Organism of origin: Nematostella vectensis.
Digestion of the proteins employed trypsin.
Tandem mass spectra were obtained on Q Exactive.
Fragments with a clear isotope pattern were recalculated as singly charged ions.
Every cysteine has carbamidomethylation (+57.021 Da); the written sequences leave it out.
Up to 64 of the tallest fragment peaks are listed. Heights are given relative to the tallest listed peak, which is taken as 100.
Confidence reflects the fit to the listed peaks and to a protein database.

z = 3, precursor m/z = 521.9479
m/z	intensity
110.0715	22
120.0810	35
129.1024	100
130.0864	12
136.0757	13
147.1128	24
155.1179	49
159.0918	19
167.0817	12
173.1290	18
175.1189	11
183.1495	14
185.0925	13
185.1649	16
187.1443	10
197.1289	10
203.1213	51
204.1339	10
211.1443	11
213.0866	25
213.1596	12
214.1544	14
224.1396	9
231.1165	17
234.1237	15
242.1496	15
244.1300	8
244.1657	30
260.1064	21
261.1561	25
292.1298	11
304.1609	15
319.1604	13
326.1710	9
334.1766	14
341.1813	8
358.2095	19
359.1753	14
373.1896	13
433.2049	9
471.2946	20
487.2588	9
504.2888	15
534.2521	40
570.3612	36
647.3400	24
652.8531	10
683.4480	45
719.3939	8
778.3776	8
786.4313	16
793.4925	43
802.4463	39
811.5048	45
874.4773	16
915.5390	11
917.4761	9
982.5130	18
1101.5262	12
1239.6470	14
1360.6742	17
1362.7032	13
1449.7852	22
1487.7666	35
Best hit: NPIDHIAWIKDNK
ID confidence: probable
Modified residues: none | Chemical formula: C71H110N20O20 | Share of listed intensity explained: 20% | Backbone bonds with an ion: 5 of 12 | Protein: Ig-like domain-containing protein (NEMVEDRAFT_v1g246645, A7SPS4) | Location: 182-194 | Protein's organism: Nematostella vectensis | Measured neutral mass: 1562.822 Da | Stretches of unproven order: P2-I3, D4-I6, A7-D11
Explained peaks: immonium H (110.0715); y1-H2O (129.1024); y1-NH3 (130.0864); y1 (147.1128); immonium W (159.0918); y2-NH3 (244.1300); y2 (261.1561); y7 (874.4773); y10 (1239.6470); y12 (1449.7852)